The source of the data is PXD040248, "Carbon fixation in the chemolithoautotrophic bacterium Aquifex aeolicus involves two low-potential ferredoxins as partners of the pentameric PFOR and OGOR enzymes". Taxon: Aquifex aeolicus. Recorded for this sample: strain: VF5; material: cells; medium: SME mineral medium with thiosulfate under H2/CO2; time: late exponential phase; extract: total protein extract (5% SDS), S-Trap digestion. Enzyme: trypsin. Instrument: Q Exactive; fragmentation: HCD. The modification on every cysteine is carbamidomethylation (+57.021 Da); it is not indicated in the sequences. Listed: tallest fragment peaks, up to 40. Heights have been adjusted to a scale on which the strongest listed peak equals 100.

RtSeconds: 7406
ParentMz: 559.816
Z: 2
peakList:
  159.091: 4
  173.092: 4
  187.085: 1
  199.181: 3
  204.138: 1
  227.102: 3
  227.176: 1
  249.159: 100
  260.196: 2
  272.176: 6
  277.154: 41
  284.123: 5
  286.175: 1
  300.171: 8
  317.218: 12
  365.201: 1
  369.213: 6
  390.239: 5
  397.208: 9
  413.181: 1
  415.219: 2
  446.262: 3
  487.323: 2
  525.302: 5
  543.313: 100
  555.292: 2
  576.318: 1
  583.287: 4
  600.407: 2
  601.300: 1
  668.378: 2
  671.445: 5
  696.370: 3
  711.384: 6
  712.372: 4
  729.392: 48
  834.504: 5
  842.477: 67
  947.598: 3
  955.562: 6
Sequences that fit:
1. YIIWPEGLK 99%
Elemental formula: C56H83N11O13; Monoisotopic mass: 1117.6172 Da; Source protein: Large ribosomal subunit protein uL2 (rplB, O66434); Organism: Aquifex aeolicus; Precursor neutral mass: 1117.617 Da
Ion assignments: 543.313 y(5); 249.159 a(2); 842.477 y(7); 729.392 y(6); 277.154 b(2); 317.218 y(3); 397.208 int(PEGL); 300.171 int(IW); 272.176 int(IW-28); 955.562 y(8); 711.384 y(6)-18; 284.123 int(PEG); 525.302 y(5)-18; 390.239 b(3); 159.091 imm W; 712.372 y(6)-17; 199.181 int(II-28); 446.262 y(4); 227.102 int(PE); 260.196 y(2); 227.176 int(II); 576.318 b(4); 413.181 int(WPE); 365.201 y(6)^2
Further peaks fit a co-eluting peptide: TALYAIGGILK, charge 2, m/z 560.34; its peaks: 173.092 b(2); 286.175 b(3); 487.323 y(5); 600.407 y(6); 671.445 y(7); 834.504 y(8); 947.598 y(9)